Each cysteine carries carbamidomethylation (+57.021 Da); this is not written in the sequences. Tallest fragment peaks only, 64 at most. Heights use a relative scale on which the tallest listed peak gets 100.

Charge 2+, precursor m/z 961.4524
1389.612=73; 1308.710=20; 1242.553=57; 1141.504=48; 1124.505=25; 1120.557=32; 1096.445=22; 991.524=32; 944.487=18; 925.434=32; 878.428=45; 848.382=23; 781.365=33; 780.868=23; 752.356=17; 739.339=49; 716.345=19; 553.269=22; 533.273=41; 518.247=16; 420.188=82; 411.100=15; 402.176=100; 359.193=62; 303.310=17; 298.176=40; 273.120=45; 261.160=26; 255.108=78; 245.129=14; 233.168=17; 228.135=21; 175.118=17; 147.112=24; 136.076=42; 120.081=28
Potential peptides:
1. [Carbamyl]-AGTFLFTSESVGEGHPDK - good, 90%
Modified residues: carbamylation on the N-terminus
Molecular formula: C84H124N22O30
Calculated monoisotopic mass: 1920.8854 Da
Error: +2.5 ppm
Explained intensity: 63%
Cleavages seen: 10 of 17
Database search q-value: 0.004
Measured neutral mass: 1920.890 Da
Order taken from the database: A1-T3, S8-E9, S10-V11, G12-E13, G14-H15, P16-D17
Peak identities: Imm-F (120.081), y1 (147.112), a3 (245.129), b3-18 (255.108), internal-FL (261.160), b3 (273.120), y3 (359.193), b4-18 (402.176), b4 (420.188), b5 (533.273), y5 (553.269), y7 (739.339), y9 (925.434), y11-17 (1124.505), y11 (1141.504), y12 (1242.553), y13 (1389.612)

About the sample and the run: The enzyme used for digestion was trypsin. Method used for fragmentation: HCD.